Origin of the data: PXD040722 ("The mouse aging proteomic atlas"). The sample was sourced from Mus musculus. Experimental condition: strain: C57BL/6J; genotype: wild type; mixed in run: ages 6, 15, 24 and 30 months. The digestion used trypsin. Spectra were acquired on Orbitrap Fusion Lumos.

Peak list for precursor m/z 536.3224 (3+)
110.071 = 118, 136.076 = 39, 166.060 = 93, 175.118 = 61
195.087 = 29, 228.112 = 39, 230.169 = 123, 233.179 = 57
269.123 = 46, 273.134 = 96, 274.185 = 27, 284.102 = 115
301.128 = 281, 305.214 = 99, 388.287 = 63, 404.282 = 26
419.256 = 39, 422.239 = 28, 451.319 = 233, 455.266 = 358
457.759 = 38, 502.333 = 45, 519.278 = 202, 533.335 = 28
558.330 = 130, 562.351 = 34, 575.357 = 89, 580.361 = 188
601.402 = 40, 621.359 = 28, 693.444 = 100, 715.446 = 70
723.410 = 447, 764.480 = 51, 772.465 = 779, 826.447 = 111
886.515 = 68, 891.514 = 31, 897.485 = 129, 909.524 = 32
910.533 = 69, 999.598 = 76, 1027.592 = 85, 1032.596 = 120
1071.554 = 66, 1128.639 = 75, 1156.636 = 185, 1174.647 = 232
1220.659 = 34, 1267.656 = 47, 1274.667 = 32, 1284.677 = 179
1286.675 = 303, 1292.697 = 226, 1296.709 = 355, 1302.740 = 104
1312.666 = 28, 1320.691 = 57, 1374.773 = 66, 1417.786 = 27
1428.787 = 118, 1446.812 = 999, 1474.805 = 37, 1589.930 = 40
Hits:
- (tmtpro)-NRPGNALEK(tmtpro) [confident]
PTMs: a TMTpro tag on the N-terminus and a TMTpro tag on K9; Calculated monoisotopic mass: 1605.9448 Da; Mass error: +0.4 ppm; Bond coverage: 6 of 8; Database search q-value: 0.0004; From protein: Cytochrome b-c1 complex subunit 1, mitochondrial (Uqcrc1, Q9CZ13); Residues: 103-111; Species: Mus musculus; Stretches of unproven order: P3-N5
What each peak is: 305.214 tag ion, 419.256 b_1, 422.239 b_5(2+), 451.319 y_1, 457.759 b_6(2+), 558.330 b_2-NH3, 562.351 y_2-H2O, 575.357 b_2, 580.361 y_2, 693.444 y_3, 764.480 y_4, 826.447 b_5-NH3, 897.485 b_6-NH3, 999.598 a_7, 1027.592 b_7, 1032.596 y_7, 1128.639 a_8, 1156.636 b_8